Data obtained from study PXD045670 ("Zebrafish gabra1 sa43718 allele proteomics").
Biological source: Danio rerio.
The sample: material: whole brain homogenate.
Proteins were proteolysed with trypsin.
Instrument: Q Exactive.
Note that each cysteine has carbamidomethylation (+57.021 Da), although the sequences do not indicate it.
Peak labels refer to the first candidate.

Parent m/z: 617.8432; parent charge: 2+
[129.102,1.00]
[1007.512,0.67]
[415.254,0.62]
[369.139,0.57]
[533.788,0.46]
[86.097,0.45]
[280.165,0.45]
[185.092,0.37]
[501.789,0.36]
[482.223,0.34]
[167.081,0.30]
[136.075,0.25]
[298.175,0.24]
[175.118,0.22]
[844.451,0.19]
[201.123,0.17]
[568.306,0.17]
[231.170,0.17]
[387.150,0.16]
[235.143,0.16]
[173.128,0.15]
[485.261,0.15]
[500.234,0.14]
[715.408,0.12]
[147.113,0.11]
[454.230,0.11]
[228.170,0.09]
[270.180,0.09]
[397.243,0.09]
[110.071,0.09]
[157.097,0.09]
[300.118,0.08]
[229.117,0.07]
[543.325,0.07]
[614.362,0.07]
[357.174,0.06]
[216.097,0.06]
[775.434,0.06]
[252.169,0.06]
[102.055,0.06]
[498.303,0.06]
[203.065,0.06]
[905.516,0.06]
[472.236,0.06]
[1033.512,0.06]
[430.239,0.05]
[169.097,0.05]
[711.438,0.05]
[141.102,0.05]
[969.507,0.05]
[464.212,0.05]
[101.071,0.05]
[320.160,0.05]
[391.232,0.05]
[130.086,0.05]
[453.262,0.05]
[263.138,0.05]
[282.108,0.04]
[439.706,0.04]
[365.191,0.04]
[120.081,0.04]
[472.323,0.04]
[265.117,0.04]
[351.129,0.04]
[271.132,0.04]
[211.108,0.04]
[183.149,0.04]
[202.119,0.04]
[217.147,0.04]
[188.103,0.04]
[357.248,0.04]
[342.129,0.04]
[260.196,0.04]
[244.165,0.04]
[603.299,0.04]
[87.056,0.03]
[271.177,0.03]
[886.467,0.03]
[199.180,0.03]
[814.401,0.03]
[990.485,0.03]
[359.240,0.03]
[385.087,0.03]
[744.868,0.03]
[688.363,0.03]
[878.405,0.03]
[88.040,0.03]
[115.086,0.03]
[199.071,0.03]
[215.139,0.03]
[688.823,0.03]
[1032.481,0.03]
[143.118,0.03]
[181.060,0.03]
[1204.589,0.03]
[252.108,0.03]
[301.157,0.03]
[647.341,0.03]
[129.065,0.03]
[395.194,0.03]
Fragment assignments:
175.118,y1
359.240,y3
472.323,y4
715.408,y6
844.451,y7
1007.512,y8
568.306,y9++
228.170,b2
391.232,b3
271.177,y2-NH3
990.485,y8-NH3
357.174,int(NEL)
86.097,L/I immonium
87.056,N immonium
102.055,E immonium
136.075,Y immonium
Possible peptides:
- VKYENELALR (0.99)
Precursor mass error: +0.1 ppm
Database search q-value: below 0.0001
Observed mass: 1233.672 Da
Order taken from the database: N5-E6, A8-L9